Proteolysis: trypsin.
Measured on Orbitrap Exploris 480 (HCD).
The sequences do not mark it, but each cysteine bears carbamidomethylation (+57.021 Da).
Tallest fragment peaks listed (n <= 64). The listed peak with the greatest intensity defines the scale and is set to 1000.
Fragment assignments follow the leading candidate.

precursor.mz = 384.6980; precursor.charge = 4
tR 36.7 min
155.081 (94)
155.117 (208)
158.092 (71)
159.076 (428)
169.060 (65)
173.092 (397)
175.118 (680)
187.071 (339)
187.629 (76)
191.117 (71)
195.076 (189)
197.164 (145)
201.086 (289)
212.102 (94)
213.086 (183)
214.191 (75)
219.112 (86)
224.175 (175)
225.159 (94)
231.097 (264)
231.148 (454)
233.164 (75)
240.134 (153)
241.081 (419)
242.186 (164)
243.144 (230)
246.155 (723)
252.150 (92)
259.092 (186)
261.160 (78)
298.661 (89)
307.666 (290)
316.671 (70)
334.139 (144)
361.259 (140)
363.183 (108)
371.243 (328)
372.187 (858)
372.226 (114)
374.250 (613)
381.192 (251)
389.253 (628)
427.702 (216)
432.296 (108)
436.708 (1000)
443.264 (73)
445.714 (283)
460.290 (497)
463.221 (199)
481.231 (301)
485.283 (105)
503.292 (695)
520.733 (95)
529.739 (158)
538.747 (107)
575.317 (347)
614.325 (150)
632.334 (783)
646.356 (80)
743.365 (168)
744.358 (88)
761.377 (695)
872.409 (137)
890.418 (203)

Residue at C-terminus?
The residue is arginine (R).

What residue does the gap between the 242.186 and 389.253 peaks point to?
With a residue mass of 147.068, phenylalanine (F) matches the gap of 147.067.

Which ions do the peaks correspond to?
175.12: y1 +R; 246.16: y2 +A; 374.25: y3 +K; 187.63: y3++; 503.29: y4 +E; 252.15: y4++; 632.33: y5 +E; 316.67: y5++; 761.38: y6 +E; 381.19: y6++; 890.42: y7 +E; 445.71: y7++; 481.23: y8++ +A; 538.75: y9++ +D; 242.19: b2 +KL; 389.25: b3 +F; 460.29: b4 +A; 575.32: b5 +D; 646.36: b6 +A; 158.09: y1-NH3; 485.28: y4-H2O; 243.14: y4-H2O++; 614.33: y5-H2O; 307.67: y5-H2O++; 743.37: y6-H2O; 372.19: y6-H2O++; 872.41: y7-H2O; 436.71: y7-H2O++; 529.74: y9-H2O++; 224.18: b2-H2O; 225.16: b2-NH3; 371.24: b3-H2O; 372.23: b3-NH3; 443.26: b4-NH3; 214.19: a2; 361.26: a3; 432.30: a4; 159.08: int(AD-CO); 173.09: int(AE-CO); 187.07: int(AD); 191.12: int(FA-CO); 201.09: int(AE); 219.11: int(FA); 231.10: int(EE-CO); 233.16: int(LF-CO); 241.08: int(EE-H2O); 259.09: int(EE); 261.16: int(LF); 334.14: int(FAD)

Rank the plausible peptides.
KLFADAEEEEKAR 99%

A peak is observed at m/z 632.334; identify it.
Peak at m/z 632.334, assigned y5: the last 5 residues (EEKAR), charge 1+.

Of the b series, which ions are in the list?
b2, b3, b4, b5 and b6.